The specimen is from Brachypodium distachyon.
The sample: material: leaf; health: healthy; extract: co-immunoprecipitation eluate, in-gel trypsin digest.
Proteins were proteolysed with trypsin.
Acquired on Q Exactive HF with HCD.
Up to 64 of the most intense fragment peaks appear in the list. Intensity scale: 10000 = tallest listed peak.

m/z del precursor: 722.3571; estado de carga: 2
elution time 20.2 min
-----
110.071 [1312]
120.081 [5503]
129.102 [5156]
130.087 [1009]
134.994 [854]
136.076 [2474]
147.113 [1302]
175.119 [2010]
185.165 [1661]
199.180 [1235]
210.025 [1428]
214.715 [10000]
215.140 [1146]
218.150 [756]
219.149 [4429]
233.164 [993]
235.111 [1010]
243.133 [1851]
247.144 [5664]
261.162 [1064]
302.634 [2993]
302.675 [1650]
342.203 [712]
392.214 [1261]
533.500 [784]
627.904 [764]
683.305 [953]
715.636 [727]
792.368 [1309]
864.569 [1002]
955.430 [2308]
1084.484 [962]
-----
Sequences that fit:
#1 VFLEYADVDGSTK [99%]
Calculated monoisotopic mass: 1442.6929 Da
Mass error: +4.7 ppm
Explained intensity: 47%
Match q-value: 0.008
Observed mass: 1442.700 Da
Peak identities: imm(F) at 120.08, y1-H2O at 129.10, y1-NH3 at 130.09, imm(Y) at 136.08, y1 at 147.11, a2 at 219.15, b2 at 247.14, y4 at 392.21, y8 at 792.37, y9 at 955.43, y10 at 1084.48